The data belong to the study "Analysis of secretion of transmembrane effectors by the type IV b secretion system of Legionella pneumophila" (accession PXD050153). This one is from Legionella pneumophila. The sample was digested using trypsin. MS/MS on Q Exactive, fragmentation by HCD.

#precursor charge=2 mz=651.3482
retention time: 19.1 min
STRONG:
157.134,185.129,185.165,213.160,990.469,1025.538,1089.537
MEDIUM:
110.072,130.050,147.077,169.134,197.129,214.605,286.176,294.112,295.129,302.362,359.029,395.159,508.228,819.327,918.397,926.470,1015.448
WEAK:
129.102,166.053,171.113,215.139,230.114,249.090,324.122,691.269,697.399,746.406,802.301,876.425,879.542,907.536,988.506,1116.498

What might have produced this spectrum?
VIVNDRPITM(+15.99)Q
Posterior probability: 99%
Lower-ranked matches: -

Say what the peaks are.
185.165	a2
213.160	b2
1089.537	y9
1025.538	y9-CH4SO
990.469	y8
147.077	y1
926.470	y8-CH4SO
130.050	y1-NH3
294.112	y2
395.159	y3
197.129	int IT-H2O
907.536	b8
879.542	a8
249.090	int TM(+15.99)
215.139	int IT
876.425	y7
697.399	b6
230.114	y2-CH4SO

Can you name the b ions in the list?
b2, b6 and b8.

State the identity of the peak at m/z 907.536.
The peak at m/z 907.536 is b8: the first 8 residues (VIVNDRPI), charge 1+.

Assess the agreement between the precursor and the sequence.
Theory gives m/z 651.3477; the error is then +0.7 ppm.